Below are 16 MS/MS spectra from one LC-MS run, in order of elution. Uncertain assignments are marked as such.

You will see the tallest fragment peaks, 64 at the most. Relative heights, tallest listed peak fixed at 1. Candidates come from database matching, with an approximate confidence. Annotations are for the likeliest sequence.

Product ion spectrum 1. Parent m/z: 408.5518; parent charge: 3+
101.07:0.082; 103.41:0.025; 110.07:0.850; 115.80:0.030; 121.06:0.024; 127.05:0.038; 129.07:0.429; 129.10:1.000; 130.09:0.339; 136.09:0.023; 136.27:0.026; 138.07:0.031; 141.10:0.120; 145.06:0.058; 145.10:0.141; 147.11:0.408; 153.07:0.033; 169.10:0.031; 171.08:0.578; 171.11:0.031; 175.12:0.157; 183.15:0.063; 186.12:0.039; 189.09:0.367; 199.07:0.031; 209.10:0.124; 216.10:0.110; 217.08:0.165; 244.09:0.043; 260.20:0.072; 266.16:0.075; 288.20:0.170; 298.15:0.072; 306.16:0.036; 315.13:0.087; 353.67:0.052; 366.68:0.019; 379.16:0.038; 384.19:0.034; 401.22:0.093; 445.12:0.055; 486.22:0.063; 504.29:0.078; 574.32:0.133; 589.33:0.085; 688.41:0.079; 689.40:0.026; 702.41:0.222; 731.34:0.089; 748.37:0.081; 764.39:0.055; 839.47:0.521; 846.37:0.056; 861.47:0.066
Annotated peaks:
129.10  y1-H2O
110.07  immonium H
839.47  y7
147.11  y1
189.09  a2
130.09  y1-NH3
702.41  y6
217.08  b2
574.32  y5
209.10  internal AH
141.10  internal PA-CO
216.10  internal DQ-CO
315.13  internal DQA
101.07  immonium Q
504.29  y9^2
266.16  internal HK
260.20  y2
244.09  internal DQ
306.16  internal PAH
169.10  internal PA
199.07  b2-H2O
Likeliest peptide: TDPAHKDQALK
Posterior probability: 95%
Close rivals: none
Chemical formula: C52H86N16O18
Backbone bonds with an ion: 6 of 10
From protein: Uncharacterized protein (HMPREF9195_01049, A0AA87TF90)

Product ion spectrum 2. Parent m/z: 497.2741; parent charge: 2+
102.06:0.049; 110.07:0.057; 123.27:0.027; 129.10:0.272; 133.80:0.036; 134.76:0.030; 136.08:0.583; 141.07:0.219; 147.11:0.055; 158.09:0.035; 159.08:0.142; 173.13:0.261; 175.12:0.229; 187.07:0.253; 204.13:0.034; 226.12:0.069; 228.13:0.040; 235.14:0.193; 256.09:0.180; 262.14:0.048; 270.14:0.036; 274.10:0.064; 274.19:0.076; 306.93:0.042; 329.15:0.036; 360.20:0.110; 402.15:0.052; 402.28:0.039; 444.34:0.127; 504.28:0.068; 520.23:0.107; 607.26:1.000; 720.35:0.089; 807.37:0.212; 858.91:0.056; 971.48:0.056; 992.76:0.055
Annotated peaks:
175.12  y1
504.28  y4
102.06  immonium E
158.09  y1-NH3
Likeliest peptide: KM(ox)RGIESR as its M+1 isotope
Posterior probability: 25%
Close rivals: something unlisted [75%]

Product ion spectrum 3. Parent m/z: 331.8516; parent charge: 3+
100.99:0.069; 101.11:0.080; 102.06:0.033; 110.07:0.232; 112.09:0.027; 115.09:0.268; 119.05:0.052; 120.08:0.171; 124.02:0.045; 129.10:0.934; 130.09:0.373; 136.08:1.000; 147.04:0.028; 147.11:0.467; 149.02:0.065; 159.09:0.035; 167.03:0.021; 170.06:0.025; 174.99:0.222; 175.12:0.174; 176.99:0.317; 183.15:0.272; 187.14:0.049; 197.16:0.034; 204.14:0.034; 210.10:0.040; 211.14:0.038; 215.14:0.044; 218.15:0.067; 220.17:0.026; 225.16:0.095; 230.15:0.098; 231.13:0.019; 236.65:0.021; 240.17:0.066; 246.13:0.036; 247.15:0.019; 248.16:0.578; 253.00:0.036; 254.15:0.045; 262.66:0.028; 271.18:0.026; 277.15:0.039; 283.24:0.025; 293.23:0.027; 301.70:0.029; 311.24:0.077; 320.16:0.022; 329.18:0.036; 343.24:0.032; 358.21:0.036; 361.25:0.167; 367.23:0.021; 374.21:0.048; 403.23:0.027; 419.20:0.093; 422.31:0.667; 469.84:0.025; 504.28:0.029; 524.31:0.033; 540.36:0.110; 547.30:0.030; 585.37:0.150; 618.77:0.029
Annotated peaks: no ion series assigned
Likeliest peptide: unidentified

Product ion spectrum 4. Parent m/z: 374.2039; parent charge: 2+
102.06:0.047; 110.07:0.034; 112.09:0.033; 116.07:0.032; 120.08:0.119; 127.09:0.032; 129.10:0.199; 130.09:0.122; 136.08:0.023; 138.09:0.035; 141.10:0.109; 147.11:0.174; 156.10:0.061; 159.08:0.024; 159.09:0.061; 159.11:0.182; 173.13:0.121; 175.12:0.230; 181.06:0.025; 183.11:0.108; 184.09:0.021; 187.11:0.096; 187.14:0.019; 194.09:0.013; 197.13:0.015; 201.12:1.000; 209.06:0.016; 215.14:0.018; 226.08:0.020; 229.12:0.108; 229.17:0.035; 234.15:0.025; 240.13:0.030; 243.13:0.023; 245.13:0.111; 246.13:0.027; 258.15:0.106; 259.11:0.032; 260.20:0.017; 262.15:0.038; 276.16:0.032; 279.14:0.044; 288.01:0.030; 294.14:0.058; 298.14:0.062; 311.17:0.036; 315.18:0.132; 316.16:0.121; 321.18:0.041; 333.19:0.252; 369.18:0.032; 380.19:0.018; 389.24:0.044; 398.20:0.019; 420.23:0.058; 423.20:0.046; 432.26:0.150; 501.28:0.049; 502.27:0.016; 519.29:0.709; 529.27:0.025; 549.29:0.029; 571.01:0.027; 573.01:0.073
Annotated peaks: no ion series assigned
Likeliest peptide: no peptide assigned

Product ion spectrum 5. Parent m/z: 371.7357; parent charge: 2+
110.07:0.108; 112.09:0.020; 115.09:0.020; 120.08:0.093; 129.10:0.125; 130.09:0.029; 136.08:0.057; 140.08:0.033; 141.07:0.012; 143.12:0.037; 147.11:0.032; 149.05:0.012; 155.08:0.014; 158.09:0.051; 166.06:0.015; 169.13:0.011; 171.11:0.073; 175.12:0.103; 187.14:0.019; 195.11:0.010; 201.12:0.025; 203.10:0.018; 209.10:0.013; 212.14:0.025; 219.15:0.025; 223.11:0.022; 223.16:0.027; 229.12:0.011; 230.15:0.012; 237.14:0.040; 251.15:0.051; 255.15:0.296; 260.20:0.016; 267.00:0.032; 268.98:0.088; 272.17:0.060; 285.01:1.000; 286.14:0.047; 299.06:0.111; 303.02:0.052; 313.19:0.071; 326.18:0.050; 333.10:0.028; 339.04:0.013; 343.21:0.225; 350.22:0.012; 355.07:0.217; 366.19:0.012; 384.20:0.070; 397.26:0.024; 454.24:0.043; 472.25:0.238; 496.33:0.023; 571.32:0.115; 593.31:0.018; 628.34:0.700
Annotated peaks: no ion series assigned
Likeliest peptide: none found

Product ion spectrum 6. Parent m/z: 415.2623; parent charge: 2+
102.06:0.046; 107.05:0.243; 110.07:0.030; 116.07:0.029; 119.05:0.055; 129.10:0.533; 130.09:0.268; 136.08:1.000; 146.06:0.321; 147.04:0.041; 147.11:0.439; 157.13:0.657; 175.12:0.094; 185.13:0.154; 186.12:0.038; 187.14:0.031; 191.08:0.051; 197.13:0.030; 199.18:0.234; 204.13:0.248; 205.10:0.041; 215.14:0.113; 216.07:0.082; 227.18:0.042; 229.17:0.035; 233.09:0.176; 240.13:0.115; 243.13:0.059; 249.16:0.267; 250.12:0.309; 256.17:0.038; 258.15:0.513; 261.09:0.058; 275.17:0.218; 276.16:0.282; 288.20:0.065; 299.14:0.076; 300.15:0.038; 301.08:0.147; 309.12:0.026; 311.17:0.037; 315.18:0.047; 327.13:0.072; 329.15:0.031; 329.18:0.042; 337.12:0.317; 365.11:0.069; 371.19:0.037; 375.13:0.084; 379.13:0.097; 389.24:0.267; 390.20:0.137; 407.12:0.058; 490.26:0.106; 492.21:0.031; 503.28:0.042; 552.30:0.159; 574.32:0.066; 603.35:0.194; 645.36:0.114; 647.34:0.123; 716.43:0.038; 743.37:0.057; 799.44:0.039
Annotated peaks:
129.10  y1-H2O
258.15  y3-NH3
147.11  y1
130.09  y1-NH3
204.13  y2
199.18  a2
275.17  y3
603.35  y6
490.26  y5
227.18  b2
329.18  internal LTN
186.12  y2-H2O
716.43  y7
311.17  internal LTN-H2O
Likeliest peptide: IILTNAGK
Posterior probability: 85%
Close rivals: something unlisted [15%]
Chemical formula: C37H68N10O11
Backbone bonds with an ion: 6 of 7
From protein: AlwI restriction endonuclease (HMPREF9195_00331, A0AA87NUA6)
Further peaks fit a co-eluting peptide: AIAAIDAGK (2+, m/z 415.24): b2 185.13, b3 256.17, y4 390.20, y5 503.28, y6 574.32, y7 645.36

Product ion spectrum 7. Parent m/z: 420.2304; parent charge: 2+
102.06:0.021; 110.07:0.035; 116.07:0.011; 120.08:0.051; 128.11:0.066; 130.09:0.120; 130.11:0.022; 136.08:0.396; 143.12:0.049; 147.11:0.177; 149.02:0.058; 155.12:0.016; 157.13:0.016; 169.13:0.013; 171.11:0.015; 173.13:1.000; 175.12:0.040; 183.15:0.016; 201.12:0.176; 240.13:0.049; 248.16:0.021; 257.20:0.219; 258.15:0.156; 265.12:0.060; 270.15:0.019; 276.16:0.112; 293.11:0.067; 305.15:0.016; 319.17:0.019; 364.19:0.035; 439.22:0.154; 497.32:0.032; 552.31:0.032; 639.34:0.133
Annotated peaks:
173.13  a2
136.08  immonium Y
147.11  y1
201.12  b2
258.15  y2-H2O
439.22  y3
639.34  y5
130.09  y1-NH3
276.16  y2
293.11  internal YE
265.12  internal YE-CO
364.19  internal SLY
102.06  immonium E
270.15  b3-H2O
Likeliest peptide: SLSLYEK
Posterior probability: 85%
Close rivals: something unlisted [15%]
Chemical formula: C38H62N8O13
Backbone bonds with an ion: 4 of 6
From protein: Tetratricopeptide repeat protein (HMPREF9195_01692, A0AA87NT82)

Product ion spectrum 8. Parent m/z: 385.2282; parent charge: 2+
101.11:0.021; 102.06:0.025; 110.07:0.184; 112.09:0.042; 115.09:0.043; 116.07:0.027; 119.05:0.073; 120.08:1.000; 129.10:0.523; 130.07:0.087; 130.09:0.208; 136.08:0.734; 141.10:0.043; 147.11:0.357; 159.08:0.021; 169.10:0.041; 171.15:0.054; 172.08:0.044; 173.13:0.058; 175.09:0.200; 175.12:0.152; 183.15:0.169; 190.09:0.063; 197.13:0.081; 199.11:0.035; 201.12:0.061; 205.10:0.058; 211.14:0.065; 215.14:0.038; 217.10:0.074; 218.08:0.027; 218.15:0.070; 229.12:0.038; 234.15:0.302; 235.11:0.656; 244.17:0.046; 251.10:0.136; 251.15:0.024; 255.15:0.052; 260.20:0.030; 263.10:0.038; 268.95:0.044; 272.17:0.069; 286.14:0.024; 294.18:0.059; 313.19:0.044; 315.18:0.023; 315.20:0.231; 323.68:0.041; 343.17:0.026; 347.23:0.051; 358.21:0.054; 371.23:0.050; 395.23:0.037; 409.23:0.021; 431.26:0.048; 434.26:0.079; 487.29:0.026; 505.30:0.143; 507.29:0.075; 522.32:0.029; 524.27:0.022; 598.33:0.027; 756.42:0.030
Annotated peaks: no ion series assigned
Likeliest peptide: none found

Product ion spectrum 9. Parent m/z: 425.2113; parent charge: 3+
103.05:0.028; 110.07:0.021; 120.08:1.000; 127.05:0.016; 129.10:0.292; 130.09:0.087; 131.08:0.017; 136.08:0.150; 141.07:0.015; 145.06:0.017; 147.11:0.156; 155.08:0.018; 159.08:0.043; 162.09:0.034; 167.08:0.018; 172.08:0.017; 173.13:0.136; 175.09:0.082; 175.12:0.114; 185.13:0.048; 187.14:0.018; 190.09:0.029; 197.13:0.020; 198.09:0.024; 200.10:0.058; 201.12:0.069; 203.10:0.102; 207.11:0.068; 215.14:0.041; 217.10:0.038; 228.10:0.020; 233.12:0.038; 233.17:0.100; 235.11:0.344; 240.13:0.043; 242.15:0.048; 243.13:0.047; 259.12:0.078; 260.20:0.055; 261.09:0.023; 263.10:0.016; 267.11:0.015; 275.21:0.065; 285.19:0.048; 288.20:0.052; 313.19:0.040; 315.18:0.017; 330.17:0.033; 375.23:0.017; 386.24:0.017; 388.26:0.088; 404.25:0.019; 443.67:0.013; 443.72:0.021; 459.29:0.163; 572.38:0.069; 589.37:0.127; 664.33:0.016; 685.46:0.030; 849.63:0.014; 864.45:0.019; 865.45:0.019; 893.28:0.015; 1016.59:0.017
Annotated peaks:
120.08  immonium F
235.11  a2
129.10  y1-H2O
147.11  y1
130.09  y1-NH3
275.21  y2
330.17  internal SLE
404.25  y3
864.45  y7
386.24  y3-H2O
664.33  y5
263.10  b2
Likeliest peptide: DFFSLEMEKK
Posterior probability: 90%
Close rivals: none
Chemical formula: C58H88N12O18S
Backbone bonds with an ion: 6 of 9
From protein: Tetratricopeptide repeat protein (HMPREF9195_00650, A0AA87NNT1)

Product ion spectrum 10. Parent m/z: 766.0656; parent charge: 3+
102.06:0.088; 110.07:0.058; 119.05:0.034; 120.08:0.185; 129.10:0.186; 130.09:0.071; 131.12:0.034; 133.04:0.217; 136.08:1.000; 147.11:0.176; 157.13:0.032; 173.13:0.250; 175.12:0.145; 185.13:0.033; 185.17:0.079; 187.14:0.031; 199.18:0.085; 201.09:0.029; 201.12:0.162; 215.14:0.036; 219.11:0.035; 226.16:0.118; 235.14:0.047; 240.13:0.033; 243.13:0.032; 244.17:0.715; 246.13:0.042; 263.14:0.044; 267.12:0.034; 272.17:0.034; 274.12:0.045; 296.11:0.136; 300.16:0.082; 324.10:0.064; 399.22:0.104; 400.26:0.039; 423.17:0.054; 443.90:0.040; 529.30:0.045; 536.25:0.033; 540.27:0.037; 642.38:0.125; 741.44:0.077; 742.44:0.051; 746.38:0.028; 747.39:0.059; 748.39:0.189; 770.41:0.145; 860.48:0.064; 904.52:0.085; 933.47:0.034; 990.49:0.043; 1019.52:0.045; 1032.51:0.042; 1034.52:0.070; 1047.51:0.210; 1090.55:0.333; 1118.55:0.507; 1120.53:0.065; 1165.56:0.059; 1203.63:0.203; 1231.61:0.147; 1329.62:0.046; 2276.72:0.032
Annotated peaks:
136.08  immonium Y
244.17  y2
1118.55  b10
1090.55  a10
133.04  immonium C(cam)
1047.51  b9
129.10  y1-H2O
147.11  y1
770.41  b6
296.11  internal C(cam)Y-CO
642.38  y6
226.16  y2-H2O
399.22  internal VIEG
102.06  immonium E
199.18  a2
904.52  y8
300.16  internal IEG
741.44  y7
130.09  y1-NH3
324.10  internal C(cam)Y
423.17  internal C(cam)YV
235.14  internal YV-CO
1019.52  a9
529.30  y5
274.12  internal LC(cam)
263.14  internal YV
990.49  b8
246.13  internal LC(cam)-CO
400.26  y4
215.14  internal IE-CO
933.47  b7
185.13  internal AL
243.13  internal IE
157.13  internal AL-CO
Likeliest peptide: ILREEEYGGALC(cam)YVIEGVPK as its M+1 isotope
Posterior probability: 90%
Close rivals: none
Chemical formula: C103H163N25O32S
Backbone bonds with an ion: 12 of 19

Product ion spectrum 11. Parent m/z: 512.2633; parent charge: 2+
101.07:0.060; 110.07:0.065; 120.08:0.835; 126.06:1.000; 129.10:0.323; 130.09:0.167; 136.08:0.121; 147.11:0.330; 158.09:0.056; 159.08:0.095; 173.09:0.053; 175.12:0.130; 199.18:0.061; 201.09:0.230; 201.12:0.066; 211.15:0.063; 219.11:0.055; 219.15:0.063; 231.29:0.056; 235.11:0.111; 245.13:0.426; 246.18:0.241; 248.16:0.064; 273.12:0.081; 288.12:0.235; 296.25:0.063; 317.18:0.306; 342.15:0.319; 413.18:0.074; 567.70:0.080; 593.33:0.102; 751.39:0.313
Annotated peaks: no ion series assigned
Likeliest peptide: unknown

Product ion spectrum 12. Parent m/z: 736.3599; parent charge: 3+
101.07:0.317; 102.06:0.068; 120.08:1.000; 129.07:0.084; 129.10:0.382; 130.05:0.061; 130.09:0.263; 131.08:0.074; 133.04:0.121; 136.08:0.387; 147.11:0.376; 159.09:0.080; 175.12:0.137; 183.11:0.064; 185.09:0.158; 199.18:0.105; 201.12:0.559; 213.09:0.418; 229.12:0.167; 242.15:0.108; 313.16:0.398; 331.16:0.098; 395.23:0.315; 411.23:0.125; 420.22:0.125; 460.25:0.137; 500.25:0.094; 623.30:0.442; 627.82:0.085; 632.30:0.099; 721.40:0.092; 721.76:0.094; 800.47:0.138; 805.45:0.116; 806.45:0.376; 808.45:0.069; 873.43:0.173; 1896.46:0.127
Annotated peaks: no ion series assigned
Likeliest peptide: no confident match

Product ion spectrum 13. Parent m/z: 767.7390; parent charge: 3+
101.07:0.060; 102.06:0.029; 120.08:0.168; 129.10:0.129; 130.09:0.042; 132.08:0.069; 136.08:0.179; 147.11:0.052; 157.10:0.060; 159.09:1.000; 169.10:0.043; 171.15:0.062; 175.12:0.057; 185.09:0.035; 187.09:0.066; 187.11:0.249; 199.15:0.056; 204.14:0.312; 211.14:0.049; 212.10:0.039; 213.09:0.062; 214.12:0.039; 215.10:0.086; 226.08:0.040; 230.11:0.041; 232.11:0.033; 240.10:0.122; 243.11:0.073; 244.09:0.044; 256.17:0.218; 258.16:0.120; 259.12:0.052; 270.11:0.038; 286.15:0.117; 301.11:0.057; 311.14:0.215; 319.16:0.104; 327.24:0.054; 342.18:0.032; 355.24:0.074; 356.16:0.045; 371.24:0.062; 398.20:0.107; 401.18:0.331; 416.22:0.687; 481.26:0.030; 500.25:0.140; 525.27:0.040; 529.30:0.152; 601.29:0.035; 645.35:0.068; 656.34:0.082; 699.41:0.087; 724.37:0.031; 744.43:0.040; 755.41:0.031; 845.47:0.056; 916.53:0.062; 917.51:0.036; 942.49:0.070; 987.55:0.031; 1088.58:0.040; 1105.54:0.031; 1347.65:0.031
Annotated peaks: no ion series assigned
Likeliest peptide: unknown
Seems to contain ions of: DVWVVGVVVNQYNEGLLPDGK (3+, m/z 767.40): y1 147.11, y2 204.14, b2 215.10, y3 319.16, b3 401.18, y4 416.22, b4 500.25, y5 529.30, b6 656.34, y7 699.41, b7 755.41, y9 942.49, y12 1347.65

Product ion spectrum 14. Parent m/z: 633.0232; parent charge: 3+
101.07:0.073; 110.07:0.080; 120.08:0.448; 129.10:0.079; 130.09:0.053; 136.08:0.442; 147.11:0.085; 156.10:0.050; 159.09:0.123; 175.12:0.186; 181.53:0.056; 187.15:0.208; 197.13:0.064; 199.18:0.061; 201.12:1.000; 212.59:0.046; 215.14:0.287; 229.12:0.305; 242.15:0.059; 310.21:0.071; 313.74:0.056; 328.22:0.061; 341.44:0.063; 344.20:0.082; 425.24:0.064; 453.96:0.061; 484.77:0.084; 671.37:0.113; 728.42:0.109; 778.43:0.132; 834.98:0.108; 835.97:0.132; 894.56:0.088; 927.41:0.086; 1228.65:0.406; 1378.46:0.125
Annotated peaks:
201.12  a2
1228.65  y10
229.12  b2
215.14  internal IT
187.15  internal IT-CO
175.12  y1
778.43  y13^2
671.37  y11^2
834.98  y14^2
344.20  y5^2
101.07  immonium Q
310.21  internal IIT-H2O
197.13  internal IT-H2O
425.24  b4-H2O
328.22  internal IIT
242.15  internal IQ
Likeliest peptide: DIITLLIQNADINRER
Posterior probability: 90%
Close rivals: none
Chemical formula: C81H141N25O27
Backbone bonds with an ion: 6 of 15
From protein: DEAD box helicase DbpA/CsdA RNA-binding domain-containing protein (HMPREF9195_01777, A0AA87NLF7)

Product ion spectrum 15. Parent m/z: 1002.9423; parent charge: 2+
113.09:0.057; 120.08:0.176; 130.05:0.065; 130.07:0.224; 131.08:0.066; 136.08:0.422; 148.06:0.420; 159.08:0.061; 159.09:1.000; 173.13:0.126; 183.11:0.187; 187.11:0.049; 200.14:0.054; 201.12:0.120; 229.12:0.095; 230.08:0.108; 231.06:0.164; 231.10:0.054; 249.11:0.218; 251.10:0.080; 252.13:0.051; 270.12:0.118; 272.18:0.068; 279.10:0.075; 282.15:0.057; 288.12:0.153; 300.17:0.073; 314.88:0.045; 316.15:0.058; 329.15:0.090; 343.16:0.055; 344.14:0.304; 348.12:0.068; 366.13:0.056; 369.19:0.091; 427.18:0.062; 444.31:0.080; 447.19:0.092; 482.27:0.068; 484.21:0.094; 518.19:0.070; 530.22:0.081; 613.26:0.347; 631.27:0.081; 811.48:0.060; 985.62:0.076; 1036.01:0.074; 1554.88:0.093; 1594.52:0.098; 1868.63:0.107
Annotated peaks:
159.09  immonium W
136.08  immonium Y
148.06  y1
613.26  b5-H2O
344.14  b3
249.11  y2
183.11  internal TV-H2O
231.06  b2
288.12  y3-H2O
173.13  internal TV-CO
201.12  internal TV
230.08  internal DN
229.12  internal DI
329.15  internal VDN
530.22  b4
631.27  b5
251.10  internal YS
279.10  internal YD
300.17  internal IW
272.18  internal IW-CO
348.12  internal DYS-H2O
130.05  y1-H2O
316.15  a3
366.13  internal DYS
231.10  y2-H2O
187.11  internal SV
Likeliest peptide: DDIWTVYDYSVDNLGTE
Posterior probability: 90%
Close rivals: none
Chemical formula: C89H125N19O34
Backbone bonds with an ion: 6 of 16
From protein: DUF4878 domain-containing protein (HMPREF9195_01816, A0AA87TED2)

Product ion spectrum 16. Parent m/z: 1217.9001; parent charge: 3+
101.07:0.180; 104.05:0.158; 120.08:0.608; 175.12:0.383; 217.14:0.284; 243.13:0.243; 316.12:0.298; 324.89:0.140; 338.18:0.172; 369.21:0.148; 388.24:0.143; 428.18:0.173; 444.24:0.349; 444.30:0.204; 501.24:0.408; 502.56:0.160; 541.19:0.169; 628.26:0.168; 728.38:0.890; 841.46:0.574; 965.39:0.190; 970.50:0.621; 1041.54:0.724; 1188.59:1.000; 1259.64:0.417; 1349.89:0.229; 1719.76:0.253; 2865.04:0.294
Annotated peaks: no ion series assigned
Likeliest peptide: no reliable match
Seems to contain ions of: MLDEAEQEFQSVLEANPSNEEAFAELGGIYYR (3+, m/z 1217.23): y1 175.12, y2 338.18, y3 501.24, y6 728.38, y7 841.46, y8 970.50, y9 1041.54, y11 1259.64

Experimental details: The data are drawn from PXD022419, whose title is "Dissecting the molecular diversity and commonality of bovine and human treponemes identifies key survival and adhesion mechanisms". Conditions of this sample: material: cell pellet. Digestion: trypsin. MS instrument: Q Exactive.